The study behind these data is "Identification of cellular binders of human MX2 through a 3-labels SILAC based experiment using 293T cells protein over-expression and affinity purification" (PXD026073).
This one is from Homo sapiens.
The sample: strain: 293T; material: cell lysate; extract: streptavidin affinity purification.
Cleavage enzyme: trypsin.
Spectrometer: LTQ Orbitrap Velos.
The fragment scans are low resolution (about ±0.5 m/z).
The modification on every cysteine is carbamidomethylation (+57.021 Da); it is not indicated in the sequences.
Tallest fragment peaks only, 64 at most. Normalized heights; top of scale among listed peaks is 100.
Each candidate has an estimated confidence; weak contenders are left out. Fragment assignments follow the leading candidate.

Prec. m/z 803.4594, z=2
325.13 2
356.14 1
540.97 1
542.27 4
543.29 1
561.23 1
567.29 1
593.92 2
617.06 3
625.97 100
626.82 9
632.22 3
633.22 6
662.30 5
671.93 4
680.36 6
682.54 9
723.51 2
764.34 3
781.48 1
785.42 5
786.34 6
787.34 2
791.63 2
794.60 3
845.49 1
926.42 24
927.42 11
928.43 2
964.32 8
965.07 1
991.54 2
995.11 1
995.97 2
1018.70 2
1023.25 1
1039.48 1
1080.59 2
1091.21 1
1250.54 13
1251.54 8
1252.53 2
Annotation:
926.42	y7
1250.54	y10 +PNI
625.97	y10^2
680.36	b6
662.30	b6-H2O
682.54	y5 or y11^2
794.60	precursor-H2O^2
927.42	y7+i
1251.54	y10+i
Top hit: ELIPNIPFQM(+15.99)LLR(+6.02), 65%